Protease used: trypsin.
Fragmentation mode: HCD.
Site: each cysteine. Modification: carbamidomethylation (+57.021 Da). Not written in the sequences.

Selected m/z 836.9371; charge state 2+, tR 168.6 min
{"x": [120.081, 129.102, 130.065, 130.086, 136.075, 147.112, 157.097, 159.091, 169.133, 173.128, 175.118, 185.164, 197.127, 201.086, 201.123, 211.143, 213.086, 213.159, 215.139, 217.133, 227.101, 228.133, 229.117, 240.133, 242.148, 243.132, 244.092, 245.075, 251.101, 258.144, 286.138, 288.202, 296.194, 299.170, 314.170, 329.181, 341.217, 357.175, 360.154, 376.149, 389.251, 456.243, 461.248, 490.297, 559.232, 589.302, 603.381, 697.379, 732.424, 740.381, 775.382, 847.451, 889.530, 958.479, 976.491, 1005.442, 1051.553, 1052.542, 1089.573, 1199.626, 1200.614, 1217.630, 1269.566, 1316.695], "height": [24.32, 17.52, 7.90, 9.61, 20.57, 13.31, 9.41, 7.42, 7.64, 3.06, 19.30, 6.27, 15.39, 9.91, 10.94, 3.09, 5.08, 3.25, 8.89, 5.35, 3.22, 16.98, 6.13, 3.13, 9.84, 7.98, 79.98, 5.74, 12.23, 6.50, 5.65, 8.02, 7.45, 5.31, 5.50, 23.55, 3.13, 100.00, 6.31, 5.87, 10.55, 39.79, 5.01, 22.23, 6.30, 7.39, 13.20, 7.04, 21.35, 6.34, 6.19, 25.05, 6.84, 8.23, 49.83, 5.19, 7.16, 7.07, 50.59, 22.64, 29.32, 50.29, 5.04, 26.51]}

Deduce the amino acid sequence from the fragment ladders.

Neutral mass 1671.860 Da (precursor m/z 836.9371, 2+).

y series, reading in from the C-terminus, initial value water plus a proton (19.018):
y1 175.118: +156.100 = R
y2 288.202: +113.084 = L/I
y3 389.251: +101.049 = T
y4 490.297: +101.046 = T
y5 603.381: +113.084 = L/I
y6 732.424: +129.043 = E
y7 847.451: +115.027 = D
y8 976.491: +129.040 = E
y9 1089.573: +113.082 = L/I
y10 1217.630: +128.057 = Q
y11 1316.695: +99.065 = V
The last y ion falls 356.17 short of MH+, which corresponds to an unassigned stretch

Here is the b series, read from the N-terminus and starting from a proton (1.007):
b2 244.092: +243.085 = possibly D + Q, or E + N, or G + W (order not shown)
b3 357.175: +113.083 = L/I
b4 456.243: +99.068 = V
b6 697.379: +241.136 = possibly L/I + Q (order not shown)

Partial sequence: [gap 243.085]LVQLEDELTTLR. Read L as L or I.

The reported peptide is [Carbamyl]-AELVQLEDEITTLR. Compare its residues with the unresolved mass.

The gap of 243.085 is [Carbamyl]-AE, calculated 243.086.
The whole peptide comes to 1671.868 Da, against 1671.860 measured.

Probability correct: 99%
Peak annotations: {"y1": 175.118, "internal LV-CO": 185.164, "internal IT-H2O": 197.127, "internal LV": 213.159, "internal IT": 215.139, "internal VQ": 228.133, "internal QL": 242.148, "internal EL": 243.132, "b2": 244.092, "internal ED": 245.075, "y2": 288.202, "a3": 329.181, "internal LVQ": 341.217, "b3": 357.175, "y3": 389.251, "b4": 456.243, "y4": 490.297, "y5": 603.381, "b6": 697.379, "y6": 732.424, "y7": 847.451, "y8-H2O": 958.479, "y8": 976.491, "y9": 1089.573, "y10-H2O": 1199.626, "y10-NH3": 1200.614, "y10": 1217.630, "y11": 1316.695}